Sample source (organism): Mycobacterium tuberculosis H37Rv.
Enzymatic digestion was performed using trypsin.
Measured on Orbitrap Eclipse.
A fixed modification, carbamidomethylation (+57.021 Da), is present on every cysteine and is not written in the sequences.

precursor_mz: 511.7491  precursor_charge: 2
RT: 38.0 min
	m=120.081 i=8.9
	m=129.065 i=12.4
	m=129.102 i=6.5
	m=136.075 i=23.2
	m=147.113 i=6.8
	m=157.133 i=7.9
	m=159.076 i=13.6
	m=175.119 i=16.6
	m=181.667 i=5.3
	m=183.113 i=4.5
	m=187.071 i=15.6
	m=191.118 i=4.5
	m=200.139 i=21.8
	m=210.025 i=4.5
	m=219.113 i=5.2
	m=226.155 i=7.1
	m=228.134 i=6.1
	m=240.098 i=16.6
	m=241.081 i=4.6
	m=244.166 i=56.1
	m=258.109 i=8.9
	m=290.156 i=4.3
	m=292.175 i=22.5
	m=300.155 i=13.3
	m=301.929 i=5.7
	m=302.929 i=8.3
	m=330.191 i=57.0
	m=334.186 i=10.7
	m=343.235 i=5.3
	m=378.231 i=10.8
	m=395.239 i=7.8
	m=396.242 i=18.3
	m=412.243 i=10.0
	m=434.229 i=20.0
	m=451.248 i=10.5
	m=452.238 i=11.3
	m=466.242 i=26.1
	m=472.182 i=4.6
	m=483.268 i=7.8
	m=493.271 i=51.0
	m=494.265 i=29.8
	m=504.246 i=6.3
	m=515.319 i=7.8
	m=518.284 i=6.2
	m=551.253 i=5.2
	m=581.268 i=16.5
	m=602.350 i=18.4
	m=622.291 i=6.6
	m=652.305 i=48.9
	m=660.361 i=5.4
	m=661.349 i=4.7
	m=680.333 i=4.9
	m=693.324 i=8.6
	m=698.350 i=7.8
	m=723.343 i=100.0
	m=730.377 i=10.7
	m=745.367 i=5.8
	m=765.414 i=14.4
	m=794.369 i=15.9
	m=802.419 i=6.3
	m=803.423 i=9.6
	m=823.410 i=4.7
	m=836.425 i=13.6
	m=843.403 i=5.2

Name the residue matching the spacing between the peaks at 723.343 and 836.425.
The residue mass of leucine or isoleucine (L/I) is 113.084, which matches the gap of 113.082.

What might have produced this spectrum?
DAIAADYQR
Confidence in the match: 0.99
Lower-ranked matches: n/a

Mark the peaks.
  175.119 y1
  466.242 y3
  581.268 y4
  652.305 y5
  723.343 y6
  836.425 y7
  187.071 b2
  300.155 b3
  159.076 a2
  136.075 imm(Y)
Probable co-eluting peptide: EQYSATVPK, charge 2, m/z 511.76; its peaks: y1 147.113, y2 244.166, b2 258.109, y3 343.235, y5 515.319, y6 602.350, y7 765.414